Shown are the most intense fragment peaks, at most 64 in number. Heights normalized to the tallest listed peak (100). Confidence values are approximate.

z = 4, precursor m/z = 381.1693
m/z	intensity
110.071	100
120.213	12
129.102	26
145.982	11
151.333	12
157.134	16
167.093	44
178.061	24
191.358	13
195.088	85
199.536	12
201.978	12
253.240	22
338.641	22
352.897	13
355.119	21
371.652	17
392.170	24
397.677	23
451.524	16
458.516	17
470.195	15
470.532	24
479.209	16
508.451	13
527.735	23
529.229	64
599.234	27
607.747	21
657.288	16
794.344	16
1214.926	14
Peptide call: LGHC(+57.02)PYHQHGC(+57.02)R
Conf.: almost certain
Runners-up: none
PTMs: carbamidomethylation on C4 and carbamidomethylation on C11; Formula: C63H92N24O17S2; Monoisotopic mass: 1520.6514 Da; Intensity explained: 70%
Ion assignments:
110.071	100	immonium H
120.213	12	?
129.102	26	?
145.982	11	?
151.333	12	?
157.134	16	?
167.093	44	int(GH-CO)
178.061	24	?
191.358	13	?
195.088	85	int(GH)
199.536	12	?
201.978	12	?
253.240	22	?
338.641	22	y10^4
352.897	13	y11^4
355.119	21	int(GHC(+57.02))
371.652	17	?
392.170	24	y3
397.677	23	y6^2
451.524	16	?
458.516	17	?
470.195	15	y11^3
470.532	24	y11^3 isotope
479.209	16	y7^2
508.451	13	?
527.735	23	y8^2
529.229	64	y4
599.234	27	y9-NH3^2
607.747	21	y9^2
657.288	16	y5
794.344	16	y6
1214.926	14	?

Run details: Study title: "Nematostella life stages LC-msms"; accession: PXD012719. Source organism: Nematostella vectensis. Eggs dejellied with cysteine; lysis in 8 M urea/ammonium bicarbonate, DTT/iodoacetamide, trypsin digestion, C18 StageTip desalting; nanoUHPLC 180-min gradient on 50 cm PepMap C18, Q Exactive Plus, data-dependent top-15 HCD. Proteolysis was carried out with trypsin. These are HCD spectra.